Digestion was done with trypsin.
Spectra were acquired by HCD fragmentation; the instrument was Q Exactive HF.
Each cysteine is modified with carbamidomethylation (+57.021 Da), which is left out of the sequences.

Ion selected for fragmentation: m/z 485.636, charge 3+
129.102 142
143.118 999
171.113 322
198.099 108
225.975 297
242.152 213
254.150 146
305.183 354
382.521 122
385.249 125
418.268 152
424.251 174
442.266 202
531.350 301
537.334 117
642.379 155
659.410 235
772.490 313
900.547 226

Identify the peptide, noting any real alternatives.
  GLASLLQLQLITGK 99%

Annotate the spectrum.
y1-H2O+ at 129.102 | a2+ at 143.118 | b2+ at 171.113 | b3+ at 242.152 | y3+ at 305.183 | y4+ at 418.268 | b5-H2O+ at 424.251 | b5+ at 442.266 | y5+ at 531.350 | b6-H2O+ at 537.334 | y6-NH3+ at 642.379 | y6+ at 659.410 | y7+ at 772.490 | y8+ at 900.547

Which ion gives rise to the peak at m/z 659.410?
The signal at m/z 659.410 is annotated y6+: the last 6 residues (QLITGK), charge 1+.

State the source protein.
Vitellogenin domain-containing protein (mttp, A0A8D3DLY7), residues 219 to 232 (shared; other genes: 1).

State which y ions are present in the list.
y3, y4, y5, y6, y7 and y8.